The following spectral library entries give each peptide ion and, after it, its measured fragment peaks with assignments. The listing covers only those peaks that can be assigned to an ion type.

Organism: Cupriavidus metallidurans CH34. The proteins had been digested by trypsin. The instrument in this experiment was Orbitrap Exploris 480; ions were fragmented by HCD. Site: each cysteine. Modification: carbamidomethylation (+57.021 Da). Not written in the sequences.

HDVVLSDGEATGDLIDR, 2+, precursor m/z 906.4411
mass=1674.826;height=174 <y16>
mass=1559.799;height=270 <y15>
mass=1460.719;height=332 <y14>
mass=1361.654;height=530 <y13>
mass=1343.646;height=39 <y13-H2O>
mass=1296.566;height=41 <b13>
mass=1248.569;height=630 <y12>
mass=1231.542;height=43 <y12-NH3>
mass=1230.557;height=39 <y12-H2O>
mass=1161.531;height=231 <y11>
mass=1046.506;height=424 <y10>
mass=897.441;height=43 <precursor-H2O++>
mass=860.446;height=170 <y8>
mass=564.313;height=130 <b5>
mass=536.321;height=79 <a5>
mass=516.314;height=243 <y4>
mass=451.230;height=460 <b4>
mass=423.235;height=118 <a4>
mass=352.161;height=650 <b3>
mass=334.150;height=329 <b3-H2O>
mass=324.164;height=64 <a3>
mass=314.172;height=56 <int(DVV)>
mass=253.093;height=999 <b2>
mass=175.119;height=361 <y1>
Assignment confidence: almost certain, 99%

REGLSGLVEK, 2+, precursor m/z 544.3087
mass=941.505;height=391 <b9>
mass=913.504;height=258 <y9-H2O>
mass=812.461;height=579 <b8>
mass=784.466;height=733 <a8>
mass=713.394;height=825 <b7>
mass=685.401;height=400 <a7>
mass=600.310;height=514 <b6>
mass=535.302;height=85 <precursor-H2O++>
mass=399.224;height=65 <int(GLVE)>
mass=375.228;height=132 <y3>
mass=343.171;height=136 <b3>
mass=276.155;height=299 <y2>
mass=258.144;height=597 <y2-H2O>
mass=147.113;height=999 <y1>
mass=130.086;height=546 <y1-NH3>
mass=129.102;height=990 <y1-H2O>
Assignment confidence: almost certain, 99%

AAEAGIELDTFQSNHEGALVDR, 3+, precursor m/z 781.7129
mass=1588.737;height=331 <y14>
mass=1473.704;height=254 <y13>
mass=1372.665;height=357 <y12>
mass=1225.589;height=542 <y11>
mass=1208.578;height=210 <y11-NH3>
mass=1097.535;height=824 <y10>
mass=1080.508;height=127 <y10-NH3>
mass=1036.498;height=139 <y19++>
mass=1010.499;height=376 <y9>
mass=1000.988;height=293 <y18++>
mass=993.471;height=113 <y9-NH3>
mass=972.477;height=137 <y17++>
mass=915.937;height=580 <y16++>
mass=907.425;height=351 <y16-NH3++>
mass=906.931;height=237 <y16-H2O++>
mass=896.459;height=434 <y8>
mass=851.915;height=593 <y15++ iso1>
mass=851.413;height=399 <y15++>
mass=794.871;height=597 <y14++>
mass=786.359;height=126 <y14-NH3++>
mass=785.866;height=111 <y14-H2O++>
mass=759.399;height=527 <y7>
mass=737.357;height=483 <y13++>
mass=686.835;height=196 <y12++>
mass=630.357;height=630 <y6>
mass=613.302;height=153 <y11++>
mass=604.788;height=196 <y11-NH3++>
mass=502.296;height=220 <y4>
mass=485.272;height=142 <y4-NH3>
mass=400.183;height=317 <b5>
mass=389.214;height=191 <y3>
mass=372.189;height=138 <y3-NH3>
mass=371.192;height=167 <int(EAGI)>
mass=343.160;height=130 <b4>
mass=329.145;height=171 <int(AEAG)>
mass=300.155;height=246 <int(GIE)>
mass=290.146;height=208 <y2>
mass=272.124;height=999 <b3>
mass=258.109;height=224 <int(EAG)>
mass=244.131;height=103 <a3>
mass=242.149;height=252 <int(AGI)>
mass=201.087;height=518 <int(AE)>
mass=185.128;height=212 <int(AL)>
mass=183.076;height=169 <int(AE-H2O)>
mass=175.119;height=842 <y1>
mass=173.092;height=205 <int(AE-CO)>
mass=171.113;height=251 <int(GI)>
Assignment confidence: almost certain, 98%